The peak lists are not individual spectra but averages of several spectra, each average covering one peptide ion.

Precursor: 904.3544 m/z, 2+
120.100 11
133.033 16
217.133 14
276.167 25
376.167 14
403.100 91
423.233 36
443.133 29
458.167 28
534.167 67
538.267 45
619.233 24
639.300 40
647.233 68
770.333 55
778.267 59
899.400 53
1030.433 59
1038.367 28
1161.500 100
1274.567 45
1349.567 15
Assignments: 276.167 (y2) | 423.233 (y3) | 538.267 (y4) | 639.300 (y5) | 770.333 (y6) | 899.400 (y7) | 1030.433 (y8) | 1161.500 (y9) | 1274.567 (y10) | 403.100 (b3) | 534.167 (b4) | 647.233 (b5) | 778.267 (b6) | 1038.367 (b8) | 619.233 (a5) | 376.167 (internal-MIM)
Possible identities:
#1 Q[Gln->pyro-Glu]MC[Carbamidomethyl]MIMMEMTDFTR - 99%
Modifications: cyclisation to pyroglutamate on Q1 and carbamidomethylation on C3; Molecular formula: C73H118N18O23S6; Calculated monoisotopic mass: 1806.6941 Da; Bond coverage: 10 of 13; Order not shown by the fragments: Q1-C3, T13-R14

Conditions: Taxonomy: Rattus norvegicus. Spectra were acquired by CID fragmentation.